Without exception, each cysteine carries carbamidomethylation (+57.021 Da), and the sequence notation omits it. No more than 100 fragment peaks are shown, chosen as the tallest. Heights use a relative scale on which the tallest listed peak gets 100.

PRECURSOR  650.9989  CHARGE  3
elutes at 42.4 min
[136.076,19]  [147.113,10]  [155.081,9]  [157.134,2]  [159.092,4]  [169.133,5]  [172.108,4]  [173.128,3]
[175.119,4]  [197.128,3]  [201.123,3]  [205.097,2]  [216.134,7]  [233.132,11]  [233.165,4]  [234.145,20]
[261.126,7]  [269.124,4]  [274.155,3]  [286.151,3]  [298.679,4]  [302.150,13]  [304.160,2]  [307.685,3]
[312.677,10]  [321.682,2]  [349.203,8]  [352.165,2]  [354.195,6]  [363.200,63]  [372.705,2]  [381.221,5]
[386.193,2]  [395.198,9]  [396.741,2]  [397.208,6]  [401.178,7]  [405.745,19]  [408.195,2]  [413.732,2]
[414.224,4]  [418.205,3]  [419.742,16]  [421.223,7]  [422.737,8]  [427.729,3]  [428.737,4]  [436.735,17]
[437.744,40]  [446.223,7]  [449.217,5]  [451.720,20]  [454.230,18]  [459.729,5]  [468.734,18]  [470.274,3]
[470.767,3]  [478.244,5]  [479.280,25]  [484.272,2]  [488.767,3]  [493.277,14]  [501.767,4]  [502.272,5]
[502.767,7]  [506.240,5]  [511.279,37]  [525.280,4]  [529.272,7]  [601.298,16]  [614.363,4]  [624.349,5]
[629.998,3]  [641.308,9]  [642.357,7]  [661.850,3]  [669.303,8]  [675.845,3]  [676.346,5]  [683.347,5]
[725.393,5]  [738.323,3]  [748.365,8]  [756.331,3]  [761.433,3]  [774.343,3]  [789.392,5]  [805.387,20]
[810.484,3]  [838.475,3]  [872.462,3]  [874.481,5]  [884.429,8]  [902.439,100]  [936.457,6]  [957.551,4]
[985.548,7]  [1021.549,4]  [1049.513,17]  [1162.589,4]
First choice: ERDKIM[Oxidation]IFPGFFGYSK - 0.99
Precursor mass error: +2.0 ppm
Explained intensity: 46%
Bonds covered: 14 of 15
Source protein: Aspartokinase (Cthe_1375, A3DF78)
Taxon: Acetivibrio thermocellus
Order taken from the database: E1-R2
Identified fragments: immonium Y at 136.076; y1 at 147.113; y2-H2O at 216.134; y2 at 234.145; b2-NH3 at 269.124; b2 at 286.151; internal FPG at 302.150; b5-H2O++ at 312.677; b5++ at 321.682; internal GFF at 352.165; b6-H2O++ at 386.193; b6++ at 395.198; y3 at 397.208; b3 at 401.178; internal M[Oxidation]IF at 408.195; internal FPGF at 449.217; y8++ at 451.720; y4 at 454.230; internal PGFFG at 506.240; b8++ at 525.280; b4 at 529.272; y5 at 601.298; a5 at 614.363; b5-H2O at 624.349; b5 at 642.357; internal PGFFGY at 669.303; b11++ at 675.845; b11++ isotope at 676.346; b6-CH4SO at 725.393; y6 at 748.365; b6 at 789.392; y7 at 805.387; b7-CH4SO at 838.475; y8-H2O at 884.429; y8 at 902.439; b8-CH4SO at 985.548; y9 at 1049.513; y10 at 1162.589

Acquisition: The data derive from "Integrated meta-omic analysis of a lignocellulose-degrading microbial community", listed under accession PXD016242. A cellulose-degrading, methane-producing microbial consortium (SEM1b) enriched from a biogas reactor was grown on spruce cellulose and sampled over its life cycle at eight time points in triplicate flasks. Metaproteomics, with metatranscriptomics and metabolomics, was used to estimate absolute protein and RNA levels and protein-to-RNA ratios per population over time. Conditions of this sample: organism: SEM1b microbial consortium (Ruminiclostridium thermocellum, Coprothermobacter proteolyticus, Methanothermobacter thermautotrophicus and others); material: cells from culture; medium: spruce cellulose medium; time: 23 h. The protease used was trypsin. Acquisition: HCD on Q Exactive.